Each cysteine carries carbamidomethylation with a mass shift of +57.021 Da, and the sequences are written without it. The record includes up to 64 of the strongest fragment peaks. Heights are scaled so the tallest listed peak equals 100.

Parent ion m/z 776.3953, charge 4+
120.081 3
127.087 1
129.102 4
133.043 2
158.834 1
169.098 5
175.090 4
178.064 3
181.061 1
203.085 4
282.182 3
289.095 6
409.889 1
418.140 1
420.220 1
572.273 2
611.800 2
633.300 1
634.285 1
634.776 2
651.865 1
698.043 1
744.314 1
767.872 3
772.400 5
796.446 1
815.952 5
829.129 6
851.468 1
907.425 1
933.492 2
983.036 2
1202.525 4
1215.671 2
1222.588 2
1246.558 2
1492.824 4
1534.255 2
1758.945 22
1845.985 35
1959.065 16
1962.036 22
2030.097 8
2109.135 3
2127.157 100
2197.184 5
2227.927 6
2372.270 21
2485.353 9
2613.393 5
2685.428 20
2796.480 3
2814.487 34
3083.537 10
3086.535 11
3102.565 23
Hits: {"CQEAEIGPQKPDSAVYLNSGSSLLGGLRR": 0.90}
Mods: only the fixed ones | Formula: C131H216N40O45S | Share of listed intensity explained: 34% | Protein match: Trafficking kinesin-binding protein 2 (TRAK2, O60296) | Residues: 858-886 | Taxon: Homo sapiens | Residues the ladder does not order: C1-Q2, A4-E5, G7-K10, P11-A14, Y16-R29
Matched peaks:
133.043  a1
289.095  b2
418.140  b3
796.446  y15^2+
829.129  y24^3+
1492.824  y14
1962.036  y19
2372.270  y23
2485.353  y24
2685.428  y26
2796.480  y27-H2O
2814.487  y27
3102.565  prec

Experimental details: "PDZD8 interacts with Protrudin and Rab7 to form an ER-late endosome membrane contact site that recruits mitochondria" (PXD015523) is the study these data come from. Sample: Homo sapiens. Recorded for this sample: strain: HCT116; material: cells; treatment: DSP crosslinking; extract: immunoprecipitation, on-bead tryptic digest. The protein sample was treated with trypsin for digestion. Mass spectrometer: Q Exactive Plus. Processing: isotope clusters collapsed and converted to charge 1; other peaks left as measured.